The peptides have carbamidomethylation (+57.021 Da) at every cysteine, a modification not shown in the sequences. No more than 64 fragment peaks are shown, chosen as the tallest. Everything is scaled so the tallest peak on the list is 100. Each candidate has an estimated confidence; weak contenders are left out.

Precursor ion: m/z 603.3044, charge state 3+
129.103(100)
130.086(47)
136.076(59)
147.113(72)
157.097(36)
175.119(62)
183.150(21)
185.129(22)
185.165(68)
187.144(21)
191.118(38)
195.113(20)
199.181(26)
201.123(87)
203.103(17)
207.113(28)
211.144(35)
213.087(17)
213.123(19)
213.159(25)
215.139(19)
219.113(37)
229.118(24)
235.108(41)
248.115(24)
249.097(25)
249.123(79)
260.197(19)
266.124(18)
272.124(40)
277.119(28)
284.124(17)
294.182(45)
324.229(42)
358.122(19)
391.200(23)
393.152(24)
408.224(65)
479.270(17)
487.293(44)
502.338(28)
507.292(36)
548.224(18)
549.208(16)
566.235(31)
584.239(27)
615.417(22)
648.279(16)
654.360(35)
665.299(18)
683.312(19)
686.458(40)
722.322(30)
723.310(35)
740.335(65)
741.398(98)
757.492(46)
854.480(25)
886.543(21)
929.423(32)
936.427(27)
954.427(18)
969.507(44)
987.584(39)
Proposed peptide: QHGSSSVGVDISFVNFK
Conf.: confident
Calculated monoisotopic mass: 1806.8901 Da | Mass error: +0.7 ppm | Share of listed intensity explained: 44% | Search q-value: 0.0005 | Observed mass: 1806.891 Da | Residues whose order the peaks leave open: Q1-H2, G3-S6
Fragment ions:
  129.103 y1-18
  130.086 y1-17
  147.113 y1
  248.115 b2-18
  249.097 b2-17
  266.124 b2
  272.124 internal-GVD
  294.182 y2
  391.200 y3-17
  393.152 b4-17
  408.224 y3
  507.292 y4
  566.235 b6-18
  584.239 b6
  654.360 y5
  665.299 b7-18
  683.312 b7
  722.322 b8-18
  723.310 b8-17
  740.335 b8
  741.398 y6
  854.480 y7
  936.427 b10-18
  954.427 b10
  969.507 y8

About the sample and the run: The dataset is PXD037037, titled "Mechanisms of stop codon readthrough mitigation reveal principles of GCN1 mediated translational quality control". The study's record names Caenorhabditis elegans and Homo sapiens. The protease here was trypsin. Peptides were fragmented with HCD and the spectra were recorded on Q Exactive HF.